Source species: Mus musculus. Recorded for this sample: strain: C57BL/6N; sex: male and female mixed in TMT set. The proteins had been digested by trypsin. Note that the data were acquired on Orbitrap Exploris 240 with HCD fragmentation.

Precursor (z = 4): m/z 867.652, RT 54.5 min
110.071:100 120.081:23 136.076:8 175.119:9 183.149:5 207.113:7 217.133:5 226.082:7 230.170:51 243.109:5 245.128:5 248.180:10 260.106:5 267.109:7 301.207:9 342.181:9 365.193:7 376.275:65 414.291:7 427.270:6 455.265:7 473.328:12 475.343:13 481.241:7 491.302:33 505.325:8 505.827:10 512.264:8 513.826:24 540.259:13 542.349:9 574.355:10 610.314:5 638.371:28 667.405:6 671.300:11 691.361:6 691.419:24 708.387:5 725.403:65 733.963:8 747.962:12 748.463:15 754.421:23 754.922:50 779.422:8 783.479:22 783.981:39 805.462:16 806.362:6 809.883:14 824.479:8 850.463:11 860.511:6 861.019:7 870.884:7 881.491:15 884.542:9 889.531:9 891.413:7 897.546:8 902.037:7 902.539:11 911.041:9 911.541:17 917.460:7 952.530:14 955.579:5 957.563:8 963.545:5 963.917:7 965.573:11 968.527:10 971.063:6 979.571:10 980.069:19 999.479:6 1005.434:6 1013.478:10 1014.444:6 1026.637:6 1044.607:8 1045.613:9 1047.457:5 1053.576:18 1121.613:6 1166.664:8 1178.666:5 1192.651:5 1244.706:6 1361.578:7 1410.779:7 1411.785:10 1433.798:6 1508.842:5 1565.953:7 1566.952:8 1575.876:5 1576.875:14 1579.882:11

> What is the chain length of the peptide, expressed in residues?
28 residues.

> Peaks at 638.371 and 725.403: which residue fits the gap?
With a residue mass of 87.032, serine (S) matches the gap of 87.032.

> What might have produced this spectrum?
MTVAHMWFDNQIHEADTTENQSGVSFDK(+229.16)
Confidence in the match: high

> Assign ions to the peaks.
110.071 [imm(H)], 120.081 [imm(F)], 230.170 [tag ion], 376.275 [y_1], 491.302 [y_2], 512.264 [a_5], 540.259 [b_5], 638.371 [y_3], 671.300 [b_6], 725.403 [y_4], 806.362 [b_13(2+)], 870.884 [b_14(2+)], 881.491 [y_6], 963.917 [b_16(2+)], 968.527 [y_7], 1005.434 [b_17-H2O(2+)], 1014.444 [b_17(2+)], 1361.578 [b_11]

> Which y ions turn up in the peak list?
y1, y2, y3, y4, y6 and y7.

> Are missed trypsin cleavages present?
No missed cleavages.

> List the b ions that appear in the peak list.
b5, b6, b11, b13, b14, b16 and b17.

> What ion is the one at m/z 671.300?
Ion b_6 is the peak at m/z 671.300: the first 6 residues (MTVAHM), charge 1+.